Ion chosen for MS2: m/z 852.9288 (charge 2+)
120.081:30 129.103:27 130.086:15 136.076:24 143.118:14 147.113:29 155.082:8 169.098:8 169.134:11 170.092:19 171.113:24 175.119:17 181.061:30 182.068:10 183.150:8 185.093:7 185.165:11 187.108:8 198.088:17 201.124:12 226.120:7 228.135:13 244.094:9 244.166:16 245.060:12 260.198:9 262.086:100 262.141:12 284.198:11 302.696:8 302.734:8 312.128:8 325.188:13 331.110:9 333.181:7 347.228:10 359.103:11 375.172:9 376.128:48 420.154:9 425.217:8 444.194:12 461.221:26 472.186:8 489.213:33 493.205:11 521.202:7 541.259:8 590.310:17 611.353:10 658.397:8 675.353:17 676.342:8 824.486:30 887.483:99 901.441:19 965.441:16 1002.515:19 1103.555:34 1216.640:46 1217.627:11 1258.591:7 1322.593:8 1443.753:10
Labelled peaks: 129.103 y(1)-H2O | 130.086 y(1)-NH3 | 147.113 y(1) | 185.093 internal-PS | 198.088 b(2)-CH4SO | 201.124 internal-SI | 228.135 internal-NI | 244.094 internal-NE | 245.060 b(2)-NH3 | 260.198 y(2) | 262.086 b(2) | 312.128 b(3)-CH4SO | 347.228 y(3) | 359.103 b(3)-NH3 | 375.172 internal-M(ox)NI | 376.128 b(3) | 425.217 b(4)-CH4SO | 461.221 a(4) | 472.186 b(4)-NH3 | 489.213 b(4) | 541.259 internal-PSINE | 590.310 y(5) | 887.483 y(8) | 1002.515 y(9) | 1103.555 y(10) | 1216.640 y(11) | 1443.753 y(13)
Proposed sequence: NM(ox)NILTDPSINESLK (0.99)
Modified residues: oxidation on M2 | Share of listed intensity explained: 57% | Bonds covered: 10 of 14 | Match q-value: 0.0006 | Protein match: ATP-dependent RNA helicase A (rha-1, Q22307) | Protein positions: 616-630 | Species: Caenorhabditis elegans

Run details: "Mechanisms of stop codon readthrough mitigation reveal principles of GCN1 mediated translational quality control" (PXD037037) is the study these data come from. The study covers Caenorhabditis elegans and Homo sapiens. Peptides were generated by digestion with trypsin. The measurements used Q Exactive HF as the mass spectrometer and HCD for fragmentation.